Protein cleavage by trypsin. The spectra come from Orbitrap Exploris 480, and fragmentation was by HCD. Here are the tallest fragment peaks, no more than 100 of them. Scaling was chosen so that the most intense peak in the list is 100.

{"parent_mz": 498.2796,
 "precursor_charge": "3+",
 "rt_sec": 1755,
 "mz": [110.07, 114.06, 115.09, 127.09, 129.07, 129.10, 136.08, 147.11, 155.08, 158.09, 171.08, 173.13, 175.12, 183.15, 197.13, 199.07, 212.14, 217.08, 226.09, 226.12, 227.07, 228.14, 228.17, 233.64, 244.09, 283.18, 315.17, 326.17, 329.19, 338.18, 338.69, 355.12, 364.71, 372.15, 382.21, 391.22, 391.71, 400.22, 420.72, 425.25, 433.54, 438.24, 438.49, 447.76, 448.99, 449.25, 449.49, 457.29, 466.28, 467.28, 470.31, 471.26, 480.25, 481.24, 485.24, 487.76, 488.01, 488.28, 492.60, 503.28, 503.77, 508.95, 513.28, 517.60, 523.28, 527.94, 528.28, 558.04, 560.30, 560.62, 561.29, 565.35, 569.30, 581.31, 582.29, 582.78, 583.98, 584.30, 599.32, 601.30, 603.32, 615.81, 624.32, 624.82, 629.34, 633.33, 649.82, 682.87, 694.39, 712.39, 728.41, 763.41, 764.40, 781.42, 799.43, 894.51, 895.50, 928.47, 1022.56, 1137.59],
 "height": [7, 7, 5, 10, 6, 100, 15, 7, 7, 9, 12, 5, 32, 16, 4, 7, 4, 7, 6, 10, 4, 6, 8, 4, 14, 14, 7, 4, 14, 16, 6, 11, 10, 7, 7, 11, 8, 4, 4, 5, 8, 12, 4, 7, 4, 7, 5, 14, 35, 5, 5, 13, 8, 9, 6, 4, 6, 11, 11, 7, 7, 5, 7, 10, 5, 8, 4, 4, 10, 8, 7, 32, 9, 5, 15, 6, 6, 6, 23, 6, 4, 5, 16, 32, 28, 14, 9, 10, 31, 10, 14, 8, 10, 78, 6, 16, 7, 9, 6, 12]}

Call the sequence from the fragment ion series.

The neutral mass of the precursor (m/z 498.2796, 3+) is 1491.817 Da.

y ions in order from the C-terminus, measured from water plus a proton (19.018):
y1 175.12: +156.10 = R
y2 338.18: +163.06 = Y
y3 466.28: +128.10 = K
y4 565.35: +99.07 = V
y5 694.39: +129.04 = E
y6 781.42: +87.03 = S
y7 894.51: +113.09 = L/I
y8 1022.56: +128.05 = Q
y9 1137.59: +115.03 = D
Beyond the last y ion, up to the whole peptide (MH+): 355.23 = an unread stretch

From a start of one proton (1.007), the b ions read from the N-terminal end:
b2 228.17: +227.16 = a gap that fits K + V (order open)
b4 471.26: +243.09 = a gap that fits D + Q, or E + N, or G + W (order open)
b5 599.32: +128.06 = Q
b6 712.39: +113.07 = L/I
b7 799.43: +87.04 = S
b8 928.47: +129.04 = E

From b 228.17, y 1137.59 and the neutral mass: 128.07 = Q

These steps get as far as [227.16 Da]QDQLSEVKYR, leaving the gaps open. L = Leu or Ile.

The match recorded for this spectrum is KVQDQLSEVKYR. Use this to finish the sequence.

227.16: KV, 227.163 by calculation
The whole peptide comes to 1491.805 Da, against 1491.817 measured.

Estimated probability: 99%
Explained peaks:
ion	m/z
y1	175.12
y2	338.18
y3	466.28
y3++	233.64
y4	565.35
y4++	283.18
y5	694.39
y6	781.42
y6++	391.22
y7	894.51
y7++	447.76
y8	1022.56
y9	1137.59
y9++	569.30
y10++	633.33
y11++	682.87
b2	228.17
b4	471.26
b5	599.32
b6	712.39
b7	799.43
b7++	400.22
b8	928.47
y1-NH3	158.09
y3-NH3	449.25
y5-H2O++	338.69
y6-H2O	763.41
y6-NH3	764.40
y6-H2O++	382.21
y8-NH3++	503.28
y9-H2O++	560.30
y10-H2O++	624.32
y10-NH3++	624.82
b5-H2O	581.31
b5-NH3	582.29
b7-NH3++	391.71
p-NH3+++	492.60
int(SE-H2O)	199.07
int(SE)	217.08
int(VQ)	228.14
int(QD)	244.09
int(QDQ)	372.15
immonium Y	136.08